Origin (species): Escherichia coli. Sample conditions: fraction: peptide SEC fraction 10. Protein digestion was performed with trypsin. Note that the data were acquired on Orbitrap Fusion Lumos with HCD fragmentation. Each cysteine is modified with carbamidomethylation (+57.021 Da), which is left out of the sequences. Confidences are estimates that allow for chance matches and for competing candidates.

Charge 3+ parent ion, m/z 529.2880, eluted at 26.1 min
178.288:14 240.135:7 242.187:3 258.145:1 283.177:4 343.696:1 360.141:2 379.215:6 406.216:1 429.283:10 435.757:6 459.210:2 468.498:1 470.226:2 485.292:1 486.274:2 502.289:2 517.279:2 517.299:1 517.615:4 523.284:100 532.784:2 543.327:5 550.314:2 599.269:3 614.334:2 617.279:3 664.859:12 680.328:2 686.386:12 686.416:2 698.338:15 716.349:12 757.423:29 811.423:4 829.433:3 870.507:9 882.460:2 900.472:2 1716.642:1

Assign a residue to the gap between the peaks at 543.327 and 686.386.
Subtraction gives 143.059, which matches the residue mass of glutamate (E) with methylation (143.058).

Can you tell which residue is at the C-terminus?
That is lysine (K).

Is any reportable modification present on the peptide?
Yes, report methylation on E9.

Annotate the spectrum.
429.283 -> y4, 543.327 -> y5, 686.386 -> y6, 343.696 -> y6++, 757.423 -> y7, 379.215 -> y7++, 870.507 -> y8, 435.757 -> y8++, 485.292 -> y9++, 614.334 -> y11++, 664.859 -> y12++, 486.274 -> y13+++, 258.145 -> b2, 617.279 -> b5, 716.349 -> b6, 829.433 -> b7, 900.472 -> b8, 240.135 -> b2-H2O, 470.226 -> b4-H2O, 599.269 -> b5-H2O, 698.338 -> b6-H2O, 811.423 -> b7-H2O, 406.216 -> b7-H2O++, 882.460 -> b8-H2O, 523.284 -> prec-H2O+++, 283.177 -> PGK internal, 360.141 -> TEE internal, 459.210 -> TEEV internal

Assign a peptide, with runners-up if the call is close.
EKTEEVIAE(+14.02)NPGKK (confidence 90%)